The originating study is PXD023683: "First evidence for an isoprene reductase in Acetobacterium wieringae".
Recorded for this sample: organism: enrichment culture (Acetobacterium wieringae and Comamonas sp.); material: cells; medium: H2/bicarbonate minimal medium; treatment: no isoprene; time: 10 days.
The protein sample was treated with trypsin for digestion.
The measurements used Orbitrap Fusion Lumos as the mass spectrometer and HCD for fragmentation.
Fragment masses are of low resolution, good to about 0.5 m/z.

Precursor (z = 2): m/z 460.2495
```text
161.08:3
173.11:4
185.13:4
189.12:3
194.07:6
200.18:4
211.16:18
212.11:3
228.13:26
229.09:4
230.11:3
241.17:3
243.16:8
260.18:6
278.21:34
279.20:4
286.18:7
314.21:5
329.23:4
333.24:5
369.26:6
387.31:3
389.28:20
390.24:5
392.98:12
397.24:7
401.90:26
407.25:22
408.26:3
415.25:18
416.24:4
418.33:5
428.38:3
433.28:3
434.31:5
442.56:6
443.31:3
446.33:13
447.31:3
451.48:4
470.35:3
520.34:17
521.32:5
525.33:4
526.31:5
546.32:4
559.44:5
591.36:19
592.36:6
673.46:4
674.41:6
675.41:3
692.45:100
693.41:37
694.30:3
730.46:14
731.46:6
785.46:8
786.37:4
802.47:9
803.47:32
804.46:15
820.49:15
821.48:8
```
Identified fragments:
mz,ion
278.21,y2 +MK
407.25,y3 +E
520.34,y4 +I
591.36,y5 +A
692.45,y6 +T
820.49,y7 +Q
228.13,b2 +VQ
329.23,b3 +T
260.18,y2-H2O
389.28,y3-H2O
674.41,y6-H2O
802.47,y7-H2O
803.47,y7-NH3
401.90,y7-H2O²⁺
211.16,b2-NH3
200.18,a2
408.26,y3 13C
521.32,y4 13C
592.36,y5 13C
693.41,y6 13C
804.46,y7-NH3 13C
821.48,y7 13C
Proposed peptides:
1. VQTAIEMK, 99%
PTMs: none; Elemental formula: C39H70N10O13S; Mass error: -0.0 ppm; Matched intensity: 66%; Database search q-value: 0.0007; Order not shown by the fragments: M7-K8